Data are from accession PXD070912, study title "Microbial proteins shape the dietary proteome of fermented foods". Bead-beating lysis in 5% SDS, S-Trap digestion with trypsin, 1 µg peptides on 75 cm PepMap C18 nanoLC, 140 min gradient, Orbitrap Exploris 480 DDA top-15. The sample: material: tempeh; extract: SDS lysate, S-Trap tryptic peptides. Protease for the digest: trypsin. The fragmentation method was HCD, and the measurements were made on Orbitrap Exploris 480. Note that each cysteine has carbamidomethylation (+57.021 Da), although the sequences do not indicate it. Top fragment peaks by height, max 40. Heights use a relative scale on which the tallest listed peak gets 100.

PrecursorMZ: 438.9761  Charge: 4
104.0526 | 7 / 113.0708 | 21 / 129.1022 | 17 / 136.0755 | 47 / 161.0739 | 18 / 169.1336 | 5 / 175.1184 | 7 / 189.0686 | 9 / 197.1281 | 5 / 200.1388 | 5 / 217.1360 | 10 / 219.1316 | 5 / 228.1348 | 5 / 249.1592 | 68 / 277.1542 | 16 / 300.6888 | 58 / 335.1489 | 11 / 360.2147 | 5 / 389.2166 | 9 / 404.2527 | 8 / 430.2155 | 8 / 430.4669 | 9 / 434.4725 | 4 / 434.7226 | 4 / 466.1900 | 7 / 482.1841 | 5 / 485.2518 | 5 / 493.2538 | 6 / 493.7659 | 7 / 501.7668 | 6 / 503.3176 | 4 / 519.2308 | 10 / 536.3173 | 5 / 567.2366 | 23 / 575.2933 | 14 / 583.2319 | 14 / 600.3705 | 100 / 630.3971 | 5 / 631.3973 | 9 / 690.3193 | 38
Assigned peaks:
ion	m/z
y1+	175.1184
y2+	335.1489
y3+	466.1900
y4+	567.2366
y12+++	493.2538
b8++	501.7668
precursor-H2O++++	434.4725
precursor-NH3++++	434.7226
imm. M	104.0526
Best match: KM[+15.9949]EKELINLATMCR (tentative, 50%); else KMEKELINLATM[+15.9949]CR (speculative, 35%)
Precursor neutral mass: 1751.875 Da